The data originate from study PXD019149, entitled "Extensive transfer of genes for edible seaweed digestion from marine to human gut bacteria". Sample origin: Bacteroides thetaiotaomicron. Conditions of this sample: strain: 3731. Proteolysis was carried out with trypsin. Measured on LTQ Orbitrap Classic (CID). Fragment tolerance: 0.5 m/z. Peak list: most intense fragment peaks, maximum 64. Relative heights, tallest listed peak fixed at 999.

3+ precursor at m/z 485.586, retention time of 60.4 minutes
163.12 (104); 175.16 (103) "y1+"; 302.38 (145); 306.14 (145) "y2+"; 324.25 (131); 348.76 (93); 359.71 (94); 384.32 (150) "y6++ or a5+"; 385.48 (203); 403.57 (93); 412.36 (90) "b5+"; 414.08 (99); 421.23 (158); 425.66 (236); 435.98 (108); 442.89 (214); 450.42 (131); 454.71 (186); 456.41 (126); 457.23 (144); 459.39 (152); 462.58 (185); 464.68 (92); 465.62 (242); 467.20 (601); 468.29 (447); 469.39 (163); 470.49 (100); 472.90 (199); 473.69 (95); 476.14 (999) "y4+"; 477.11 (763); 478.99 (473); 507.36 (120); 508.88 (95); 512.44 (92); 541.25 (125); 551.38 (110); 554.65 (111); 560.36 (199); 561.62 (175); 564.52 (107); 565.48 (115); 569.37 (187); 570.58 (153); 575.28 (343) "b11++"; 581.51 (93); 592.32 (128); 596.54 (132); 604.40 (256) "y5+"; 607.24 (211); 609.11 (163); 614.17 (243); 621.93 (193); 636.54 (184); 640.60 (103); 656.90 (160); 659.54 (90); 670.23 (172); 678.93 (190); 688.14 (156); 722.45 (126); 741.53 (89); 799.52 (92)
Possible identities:
1) GPVASIYYQGLMR: almost certain
Backbone bonds with an ion: 5 of 12
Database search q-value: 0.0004
Neutral mass: 1453.736 Da
Stretches of unproven order: G1-S5, I6-Y8, G10-L11